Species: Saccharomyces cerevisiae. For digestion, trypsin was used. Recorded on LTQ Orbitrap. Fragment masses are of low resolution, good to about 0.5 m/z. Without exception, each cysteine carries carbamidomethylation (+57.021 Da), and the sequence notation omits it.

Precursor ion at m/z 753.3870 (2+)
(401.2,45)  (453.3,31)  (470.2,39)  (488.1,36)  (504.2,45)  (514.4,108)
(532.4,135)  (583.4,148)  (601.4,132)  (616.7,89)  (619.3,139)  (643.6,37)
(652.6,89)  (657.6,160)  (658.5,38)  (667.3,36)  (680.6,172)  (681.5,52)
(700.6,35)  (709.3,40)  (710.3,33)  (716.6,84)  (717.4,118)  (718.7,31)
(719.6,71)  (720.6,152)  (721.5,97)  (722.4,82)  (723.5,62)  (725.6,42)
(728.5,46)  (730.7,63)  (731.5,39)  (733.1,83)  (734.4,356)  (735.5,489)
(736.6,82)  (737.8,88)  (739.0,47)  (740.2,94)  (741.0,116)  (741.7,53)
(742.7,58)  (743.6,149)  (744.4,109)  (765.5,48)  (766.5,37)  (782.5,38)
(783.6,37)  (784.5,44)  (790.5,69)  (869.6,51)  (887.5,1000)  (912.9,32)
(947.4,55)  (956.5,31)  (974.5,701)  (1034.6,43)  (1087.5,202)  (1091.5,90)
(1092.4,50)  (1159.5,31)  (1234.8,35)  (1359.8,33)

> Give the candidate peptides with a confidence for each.
SPSFLSPGPSMATVK, 99%

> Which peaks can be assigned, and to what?
504.2	a5
514.4	b5-H2O
532.4	b5
601.4	b6-H2O
619.3	b6
652.6	y13-H2O^2
744.4	p-H2O^2
790.5	y8
869.6	y9-H2O
887.5	y9
956.5	y10-H2O
974.5	y10
1087.5	y11
1159.5	b12
1234.8	y12
1359.8	b14

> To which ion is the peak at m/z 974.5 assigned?
mz=974.5; ion=y10; description=the last 10 residues (SPGPSMATVK), charge 1+